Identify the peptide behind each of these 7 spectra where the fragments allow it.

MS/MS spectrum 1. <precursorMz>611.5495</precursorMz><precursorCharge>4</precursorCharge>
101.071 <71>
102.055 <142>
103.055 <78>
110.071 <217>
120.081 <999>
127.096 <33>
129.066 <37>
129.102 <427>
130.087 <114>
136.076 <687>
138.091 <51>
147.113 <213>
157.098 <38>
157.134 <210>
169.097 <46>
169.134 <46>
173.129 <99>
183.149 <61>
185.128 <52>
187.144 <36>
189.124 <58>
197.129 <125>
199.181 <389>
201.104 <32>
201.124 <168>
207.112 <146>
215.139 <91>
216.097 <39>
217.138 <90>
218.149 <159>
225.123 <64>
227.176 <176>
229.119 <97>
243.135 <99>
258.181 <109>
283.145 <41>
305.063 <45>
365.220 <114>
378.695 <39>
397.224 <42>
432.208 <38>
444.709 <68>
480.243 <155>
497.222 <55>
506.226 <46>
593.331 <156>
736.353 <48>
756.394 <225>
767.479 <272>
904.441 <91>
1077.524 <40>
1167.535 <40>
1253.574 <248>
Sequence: HSIHNFC[+71.0371]TIELSSFYLDFAK (0.90)
Precursor neutral mass: 2442.169 Da
Peak assignments: 102.055 [E immonium], 110.071 [H immonium], 120.081 [F immonium], 129.102 [y1-H2O+], 130.087 [y1-NH3+], 136.076 [Y immonium], 147.113 [y1+], 187.144 [int TI-CO], 197.129 [int TI-H2O], 201.124 [y2-NH3+], 215.139 [int TI], 218.149 [y2+], 225.123 [int IE-H2O], 229.119 [b4-H2O++], 243.135 [int IE], 365.220 [y3+], 378.695 [y6++], 480.243 [y4+], 497.222 [b8-H2O++], 506.226 [b8++], 593.331 [y5+], 736.353 [b6+], 756.394 [y6+], 1077.524 [y9+], 1253.574 [b10+]

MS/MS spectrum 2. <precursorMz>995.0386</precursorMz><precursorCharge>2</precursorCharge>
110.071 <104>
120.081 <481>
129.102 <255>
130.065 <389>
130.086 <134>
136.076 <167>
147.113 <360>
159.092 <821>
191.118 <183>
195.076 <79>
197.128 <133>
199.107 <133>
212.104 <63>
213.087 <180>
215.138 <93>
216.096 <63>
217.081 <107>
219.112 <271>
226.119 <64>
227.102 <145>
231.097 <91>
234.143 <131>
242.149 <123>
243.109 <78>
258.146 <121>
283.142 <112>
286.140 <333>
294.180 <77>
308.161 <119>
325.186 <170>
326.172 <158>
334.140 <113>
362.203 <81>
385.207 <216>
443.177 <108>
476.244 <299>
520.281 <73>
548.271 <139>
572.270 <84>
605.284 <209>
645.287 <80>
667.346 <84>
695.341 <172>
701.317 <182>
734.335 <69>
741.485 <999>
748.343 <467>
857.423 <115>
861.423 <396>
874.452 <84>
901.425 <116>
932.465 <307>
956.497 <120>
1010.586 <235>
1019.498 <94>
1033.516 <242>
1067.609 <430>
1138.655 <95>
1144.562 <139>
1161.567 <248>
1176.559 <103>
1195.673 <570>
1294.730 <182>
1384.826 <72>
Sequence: N(+0.98)GIVYFVGAGPGDPGLLTIK (0.98)
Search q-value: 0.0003 | Precursor neutral mass: 1988.063 Da
Peak assignments: 120.081 [F immonium], 129.102 [y1-H2O+], 130.086 [y1-NH3+], 136.076 [Y immonium], 147.113 [y1+], 212.104 [int GPG], 226.119 [int AGP], 258.146 [a3+], 283.142 [int GAGP], 286.140 [b3+], 385.207 [b4+], 548.271 [b5+], 667.346 [a6+], 695.341 [b6+], 741.485 [y7+], 1010.586 [y10+], 1067.609 [y11+], 1138.655 [y12+], 1195.673 [y13+], 1294.730 [y14+]

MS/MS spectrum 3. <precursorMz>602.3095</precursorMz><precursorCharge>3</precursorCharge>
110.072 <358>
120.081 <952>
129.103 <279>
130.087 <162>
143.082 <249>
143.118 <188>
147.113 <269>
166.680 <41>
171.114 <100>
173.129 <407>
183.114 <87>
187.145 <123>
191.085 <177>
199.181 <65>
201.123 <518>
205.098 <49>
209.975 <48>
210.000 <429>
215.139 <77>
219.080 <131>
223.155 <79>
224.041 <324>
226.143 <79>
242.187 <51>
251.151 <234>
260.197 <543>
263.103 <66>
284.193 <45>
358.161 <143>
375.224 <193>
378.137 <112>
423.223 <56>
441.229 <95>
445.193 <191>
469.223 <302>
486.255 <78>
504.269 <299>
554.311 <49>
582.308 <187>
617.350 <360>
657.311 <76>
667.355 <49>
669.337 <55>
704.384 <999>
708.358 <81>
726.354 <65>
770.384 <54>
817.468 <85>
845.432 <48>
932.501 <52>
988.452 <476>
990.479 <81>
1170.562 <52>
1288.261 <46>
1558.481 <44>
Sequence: SMLHLSGFDLSIEDLK (0.99)
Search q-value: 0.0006 | Precursor neutral mass: 1803.907 Da
Peak assignments: 110.072 [H immonium], 120.081 [F immonium], 129.103 [y1-H2O+], 130.087 [y1-NH3+], 147.113 [y1+], 173.129 [int LS-CO], 183.114 [int LS-H2O], 191.085 [a2+], 201.123 [int LS], 205.098 [int GF], 219.080 [b2+], 223.155 [int LH-CO], 242.187 [y2-H2O+], 251.151 [int LH], 260.197 [y2+], 263.103 [int FD], 358.161 [int IED], 375.224 [y3+], 441.229 [a4+], 445.193 [int SIED], 469.223 [b4+], 486.255 [y4-H2O+], 504.269 [y4+], 554.311 [a5+], 582.308 [b5+], 617.350 [y5+], 669.337 [b6+], 704.384 [y6+], 708.358 [b7-H2O+], 726.354 [b7+], 817.468 [y7+], 932.501 [y8+], 988.452 [b9+], 1170.562 [b11-H2O+]

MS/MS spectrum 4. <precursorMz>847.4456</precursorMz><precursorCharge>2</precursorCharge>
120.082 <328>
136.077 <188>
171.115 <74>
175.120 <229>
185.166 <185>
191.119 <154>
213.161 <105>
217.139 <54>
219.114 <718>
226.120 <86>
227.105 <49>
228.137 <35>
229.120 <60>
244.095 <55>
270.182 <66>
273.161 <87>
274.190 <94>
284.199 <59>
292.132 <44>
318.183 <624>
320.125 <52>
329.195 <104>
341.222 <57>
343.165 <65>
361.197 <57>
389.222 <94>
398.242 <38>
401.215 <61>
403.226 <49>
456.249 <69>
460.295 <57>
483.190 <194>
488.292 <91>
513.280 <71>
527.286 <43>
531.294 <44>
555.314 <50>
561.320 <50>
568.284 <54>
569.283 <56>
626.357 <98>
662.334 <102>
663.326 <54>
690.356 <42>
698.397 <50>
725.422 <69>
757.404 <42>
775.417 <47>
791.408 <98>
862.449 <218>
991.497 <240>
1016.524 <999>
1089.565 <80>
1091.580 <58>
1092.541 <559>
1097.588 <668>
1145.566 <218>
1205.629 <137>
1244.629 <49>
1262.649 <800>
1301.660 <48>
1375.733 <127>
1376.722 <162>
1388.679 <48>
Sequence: FAVLGLTESLMQEVR via the M+1 peak (0.70)
Precursor neutral mass: 1692.877 Da (M+1 peak)
Peak assignments: 120.082 [F immonium], 171.115 [int AV], 175.120 [y1+], 185.166 [int VL-CO], 191.119 [a2+], 213.161 [int VL], 219.114 [b2+], 229.120 [int EV], 270.182 [int VLG], 274.190 [y2+], 284.199 [int AVL], 318.183 [b3+], 341.222 [int AVLG], 460.295 [a5+], 488.292 [b5+], 513.280 [y4-H2O+], 531.294 [y4+], 662.334 [y5+], 757.404 [y6-H2O+], 775.417 [y6+], 862.449 [y7+], 991.497 [y8+], 1092.541 [y9+], 1205.629 [y10+], 1244.629 [y11-H2O+], 1262.649 [y11+], 1375.733 [y12+]

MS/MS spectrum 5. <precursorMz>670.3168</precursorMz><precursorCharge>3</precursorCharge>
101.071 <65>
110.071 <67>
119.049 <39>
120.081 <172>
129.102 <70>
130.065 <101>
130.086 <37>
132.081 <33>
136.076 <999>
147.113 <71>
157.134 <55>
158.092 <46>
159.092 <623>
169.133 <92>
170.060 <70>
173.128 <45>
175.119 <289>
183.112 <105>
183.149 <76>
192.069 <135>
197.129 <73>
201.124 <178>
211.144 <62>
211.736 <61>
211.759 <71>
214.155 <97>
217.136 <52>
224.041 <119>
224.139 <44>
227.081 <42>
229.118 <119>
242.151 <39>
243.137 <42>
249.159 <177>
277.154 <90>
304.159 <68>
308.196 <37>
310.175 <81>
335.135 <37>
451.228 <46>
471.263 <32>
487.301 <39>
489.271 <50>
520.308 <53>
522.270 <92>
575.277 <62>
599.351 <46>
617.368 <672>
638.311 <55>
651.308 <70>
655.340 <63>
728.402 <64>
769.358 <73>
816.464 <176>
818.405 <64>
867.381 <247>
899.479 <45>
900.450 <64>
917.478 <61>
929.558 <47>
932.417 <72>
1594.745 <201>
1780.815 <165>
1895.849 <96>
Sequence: no confident match
Precursor neutral mass: 2007.929 Da

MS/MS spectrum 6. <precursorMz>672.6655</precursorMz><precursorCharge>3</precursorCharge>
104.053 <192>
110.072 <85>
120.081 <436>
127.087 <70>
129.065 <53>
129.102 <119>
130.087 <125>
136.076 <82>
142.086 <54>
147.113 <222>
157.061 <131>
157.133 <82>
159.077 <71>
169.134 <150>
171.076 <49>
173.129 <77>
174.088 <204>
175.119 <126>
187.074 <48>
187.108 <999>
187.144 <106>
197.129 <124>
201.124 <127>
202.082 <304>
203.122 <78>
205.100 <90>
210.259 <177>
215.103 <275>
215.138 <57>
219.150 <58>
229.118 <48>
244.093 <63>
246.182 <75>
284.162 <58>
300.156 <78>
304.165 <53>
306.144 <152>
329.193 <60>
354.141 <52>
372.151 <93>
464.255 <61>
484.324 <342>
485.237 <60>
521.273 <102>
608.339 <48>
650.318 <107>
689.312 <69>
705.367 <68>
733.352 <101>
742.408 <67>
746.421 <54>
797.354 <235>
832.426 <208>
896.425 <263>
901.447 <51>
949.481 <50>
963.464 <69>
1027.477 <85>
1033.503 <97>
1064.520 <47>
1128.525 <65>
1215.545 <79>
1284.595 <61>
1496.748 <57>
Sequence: DVTGFVLGGHGDDM(+31.99)VPLVR (0.40)
Precursor neutral mass: 2014.975 Da
Peak assignments: 104.053 [M immonium], 110.072 [H immonium], 120.081 [F immonium], 175.119 [y1+], 187.108 [a2+], 215.103 [b2+], 304.165 [int GFV], 306.144 [int TGF], 484.324 [y4+], 746.421 [y6+], 901.447 [y17++], 1033.503 [y9+], 1284.595 [y12+], 1496.748 [y14+]

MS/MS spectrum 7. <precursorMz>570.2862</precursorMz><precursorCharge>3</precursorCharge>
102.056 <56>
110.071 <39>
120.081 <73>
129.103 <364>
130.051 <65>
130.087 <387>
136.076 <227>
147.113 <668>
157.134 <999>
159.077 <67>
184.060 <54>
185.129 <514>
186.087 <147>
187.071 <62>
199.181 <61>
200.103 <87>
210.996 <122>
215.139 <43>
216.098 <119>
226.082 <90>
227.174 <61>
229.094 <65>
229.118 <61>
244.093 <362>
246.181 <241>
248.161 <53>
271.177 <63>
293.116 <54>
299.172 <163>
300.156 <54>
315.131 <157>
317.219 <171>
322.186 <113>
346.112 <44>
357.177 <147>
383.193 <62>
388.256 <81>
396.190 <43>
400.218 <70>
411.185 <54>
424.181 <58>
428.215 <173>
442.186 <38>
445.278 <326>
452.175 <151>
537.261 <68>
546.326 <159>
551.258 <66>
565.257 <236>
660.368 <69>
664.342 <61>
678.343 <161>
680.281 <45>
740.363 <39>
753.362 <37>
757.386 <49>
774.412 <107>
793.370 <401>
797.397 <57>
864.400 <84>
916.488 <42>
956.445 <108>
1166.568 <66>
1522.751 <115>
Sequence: LANEILDAANNTGAAVK and an aluminium ion in place of three protons (+23.958 Da), position not fixed by the fragments (0.90)
Precursor neutral mass: 1707.837 Da
Peak assignments: 129.103 [y1-H2O+], 130.087 [y1-NH3+], 147.113 [y1+], 157.134 [a2+], 159.077 [int TG], 185.129 [b2+], 186.087 [int AN], 187.071 [int DA], 199.181 [int IL-CO], 200.103 [int GAA], 216.098 [int NT], 227.174 [int IL], 229.094 [int NN], 229.118 [int LD], 246.181 [y2+], 271.177 [a3+], 299.172 [b3+], 300.156 [int LDA], 317.219 [y3+], 388.256 [y4+], 424.181 [a4+], 445.278 [y5+], 452.175 [b4+], 537.261 [a5+], 546.326 [y6+], 565.257 [b5+], 660.368 [y7+], 678.343 [b6+], 757.386 [y8-NH3+], 774.412 [y8+], 793.370 [b7+], 864.400 [b8+], 916.488 [y10+]

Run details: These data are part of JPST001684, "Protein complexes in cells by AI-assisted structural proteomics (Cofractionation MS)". The sample is from Bacillus subtilis subsp. subtilis str. 168. The sample was digested using trypsin. The instrument was Q Exactive.